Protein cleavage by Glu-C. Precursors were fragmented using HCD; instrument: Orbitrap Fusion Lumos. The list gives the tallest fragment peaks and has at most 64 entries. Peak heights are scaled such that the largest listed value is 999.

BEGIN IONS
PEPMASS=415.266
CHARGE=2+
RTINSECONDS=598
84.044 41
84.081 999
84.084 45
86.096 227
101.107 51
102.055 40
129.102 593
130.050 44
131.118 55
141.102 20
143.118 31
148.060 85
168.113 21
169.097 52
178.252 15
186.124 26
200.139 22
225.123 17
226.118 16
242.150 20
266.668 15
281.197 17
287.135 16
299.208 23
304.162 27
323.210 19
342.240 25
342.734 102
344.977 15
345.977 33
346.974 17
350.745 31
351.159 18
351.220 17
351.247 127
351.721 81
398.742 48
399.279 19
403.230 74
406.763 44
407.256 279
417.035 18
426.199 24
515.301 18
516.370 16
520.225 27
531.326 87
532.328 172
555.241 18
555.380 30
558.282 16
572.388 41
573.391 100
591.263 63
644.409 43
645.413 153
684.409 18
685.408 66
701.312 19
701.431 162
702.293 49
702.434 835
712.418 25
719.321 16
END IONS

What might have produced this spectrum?
KGLKVRE (confident, 99%)

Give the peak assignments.
148.060 [y1 +E], 304.162 [y2 +R], 403.230 [y3 +V], 531.326 [y4 +K], 644.409 [y5 +L], 701.431 [y6 +G], 351.220 [y6++], 186.124 [b2 +KG], 299.208 [b3 +L], 130.050 [y1-H2O], 287.135 [y2-NH3], 684.409 [y6-NH3], 168.113 [b2-H2O], 169.097 [b2-NH3], 281.197 [b3-H2O], 101.107 [a1], 84.044 [immonium E-H2O], 84.081 [immonium K-NH3], 86.096 [immonium L/I], 102.055 [immonium E]

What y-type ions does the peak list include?
y1, y2, y3, y4, y5 and y6.